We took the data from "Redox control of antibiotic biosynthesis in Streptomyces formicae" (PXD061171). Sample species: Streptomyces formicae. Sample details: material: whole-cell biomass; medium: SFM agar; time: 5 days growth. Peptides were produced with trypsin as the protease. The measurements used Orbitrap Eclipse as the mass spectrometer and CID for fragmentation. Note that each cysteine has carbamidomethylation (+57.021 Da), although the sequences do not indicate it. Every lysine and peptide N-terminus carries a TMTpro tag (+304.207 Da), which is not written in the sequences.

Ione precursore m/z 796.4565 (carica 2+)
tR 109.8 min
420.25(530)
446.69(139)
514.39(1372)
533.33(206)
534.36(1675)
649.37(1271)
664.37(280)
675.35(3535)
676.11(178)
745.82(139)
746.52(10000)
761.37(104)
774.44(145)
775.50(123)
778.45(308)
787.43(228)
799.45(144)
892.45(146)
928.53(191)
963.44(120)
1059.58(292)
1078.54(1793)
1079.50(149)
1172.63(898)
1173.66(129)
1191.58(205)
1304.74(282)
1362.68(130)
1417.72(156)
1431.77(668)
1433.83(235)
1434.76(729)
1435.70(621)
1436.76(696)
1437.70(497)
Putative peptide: DLMEVADLILR
Assignment confidence: 99%
Other candidates: none close
PTMs: only the fixed ones | Formula: C64[13C]7H123N15[15N]2O21S | Monoisotopic mass: 1590.8976 Da | Error: +0.6 ppm | Bonds covered: 7 of 10 | Source protein: Circadian input-output histidine kinase CikA (KY5_2675, A0A291Q895) | Protein's organism: Streptomyces formicae | Observed mass: 1590.898 Da
Peak labels: 420.25 is b1; 514.39 is y4; 533.33 is b2; 664.37 is b3; 787.43 is parent-H2O^2; 892.45 is b5; 928.53 is y8; 1059.58 is y9; 1078.54 is b7; 1172.63 is y10; 1173.66 is b8-H2O; 1191.58 is b8; 1304.74 is b9